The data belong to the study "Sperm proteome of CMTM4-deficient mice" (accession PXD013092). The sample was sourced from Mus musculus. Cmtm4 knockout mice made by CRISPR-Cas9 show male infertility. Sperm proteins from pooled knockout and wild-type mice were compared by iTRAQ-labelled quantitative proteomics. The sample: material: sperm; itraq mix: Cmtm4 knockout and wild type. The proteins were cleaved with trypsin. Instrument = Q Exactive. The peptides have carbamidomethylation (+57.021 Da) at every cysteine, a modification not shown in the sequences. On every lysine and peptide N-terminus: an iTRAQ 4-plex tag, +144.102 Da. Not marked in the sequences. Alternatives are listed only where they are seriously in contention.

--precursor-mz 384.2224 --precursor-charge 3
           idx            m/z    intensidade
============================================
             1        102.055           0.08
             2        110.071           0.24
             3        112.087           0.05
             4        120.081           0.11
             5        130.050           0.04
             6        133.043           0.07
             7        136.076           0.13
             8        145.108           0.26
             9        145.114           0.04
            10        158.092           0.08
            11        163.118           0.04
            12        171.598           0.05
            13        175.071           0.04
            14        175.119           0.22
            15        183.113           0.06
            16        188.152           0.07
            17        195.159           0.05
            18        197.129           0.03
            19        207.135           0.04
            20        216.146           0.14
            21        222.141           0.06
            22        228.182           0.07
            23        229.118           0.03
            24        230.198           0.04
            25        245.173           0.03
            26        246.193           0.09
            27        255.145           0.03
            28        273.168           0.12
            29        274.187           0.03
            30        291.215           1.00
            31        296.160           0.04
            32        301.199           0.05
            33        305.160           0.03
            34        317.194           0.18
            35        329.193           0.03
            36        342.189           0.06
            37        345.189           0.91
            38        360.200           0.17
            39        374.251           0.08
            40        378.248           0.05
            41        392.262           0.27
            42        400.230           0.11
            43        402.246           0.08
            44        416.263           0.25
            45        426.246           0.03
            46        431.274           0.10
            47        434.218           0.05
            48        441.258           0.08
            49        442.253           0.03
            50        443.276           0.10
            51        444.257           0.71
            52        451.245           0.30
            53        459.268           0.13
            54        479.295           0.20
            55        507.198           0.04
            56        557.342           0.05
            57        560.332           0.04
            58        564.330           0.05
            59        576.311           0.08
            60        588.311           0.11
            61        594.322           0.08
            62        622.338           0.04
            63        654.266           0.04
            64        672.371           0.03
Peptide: AEVLDSTK (0.99)
Modifications: only the fixed ones
Monoisotopic mass: 1149.6485 Da
Cleavages seen: 7 of 7
From protein: Cytochrome b-c1 complex subunit Rieske, mitochondrial (Uqcrfs1, Q9CR68)
Location: 94-101
Neutral mass: 1149.645 Da
Peak assignments: 291.215 (y1), 392.262 (y2), 479.295 (y3), 594.322 (y4), 216.146 (b1), 345.189 (b2), 444.257 (b3), 557.342 (b4), 672.371 (b5), 274.187 (y1-NH3), 374.251 (y2-H2O), 576.311 (y4-H2O), 426.246 (b3-H2O), 188.152 (a1), 317.194 (a2), 416.263 (a3), 229.118 (internal EV), 102.055 (imm E), 145.108 (whole tag)